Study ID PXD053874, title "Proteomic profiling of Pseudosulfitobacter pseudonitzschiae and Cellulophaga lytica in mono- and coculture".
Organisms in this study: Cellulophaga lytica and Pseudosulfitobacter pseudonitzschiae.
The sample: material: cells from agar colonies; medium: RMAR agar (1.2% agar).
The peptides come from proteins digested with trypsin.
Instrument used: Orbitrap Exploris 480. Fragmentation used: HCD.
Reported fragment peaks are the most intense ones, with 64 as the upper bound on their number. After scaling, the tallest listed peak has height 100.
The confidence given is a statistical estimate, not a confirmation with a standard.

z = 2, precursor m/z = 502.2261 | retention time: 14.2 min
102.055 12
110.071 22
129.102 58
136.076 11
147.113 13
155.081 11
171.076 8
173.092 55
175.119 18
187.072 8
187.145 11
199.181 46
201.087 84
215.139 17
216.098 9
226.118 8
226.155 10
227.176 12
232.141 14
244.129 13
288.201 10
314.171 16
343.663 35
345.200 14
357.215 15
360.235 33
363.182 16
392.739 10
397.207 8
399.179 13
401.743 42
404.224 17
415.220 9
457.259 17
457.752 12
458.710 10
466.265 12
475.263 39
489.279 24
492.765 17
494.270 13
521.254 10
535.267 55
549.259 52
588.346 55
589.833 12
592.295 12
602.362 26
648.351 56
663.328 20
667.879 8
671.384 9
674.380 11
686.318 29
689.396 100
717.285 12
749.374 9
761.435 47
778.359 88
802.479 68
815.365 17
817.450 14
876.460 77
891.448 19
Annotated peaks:
175.12  y1 +R
232.14  y2 +G
363.18  y3 +M
549.26  y4 +W
686.32  y5 +H
343.66  y5^2+
815.37  y6 +E
458.71  y7^2+ +T
399.18  y6-H2O^2+
171.08  b2-H2O
102.06  imm. E
110.07  imm. H
Interpretation: STEHWMGR - good
Monoisotopic mass: 1002.4341 Da; Precursor error: +3.5 ppm; Bonds covered: 7 of 7; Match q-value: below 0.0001; Protein: tRNA-2-methylthio-N(6)-dimethylallyladenosine synthase (miaB, F0RCB9); Protein positions: 433-440; Measured neutral mass: 1002.438 Da; Order not fixed by the main ion series: none
Probably mixed in: AELTLDGRK [z=2] - y1 147.11, b2 201.09, b3 314.17, y3 360.24, b4 415.22, y4 475.26, y5 588.35, y6 689.40, y7 802.48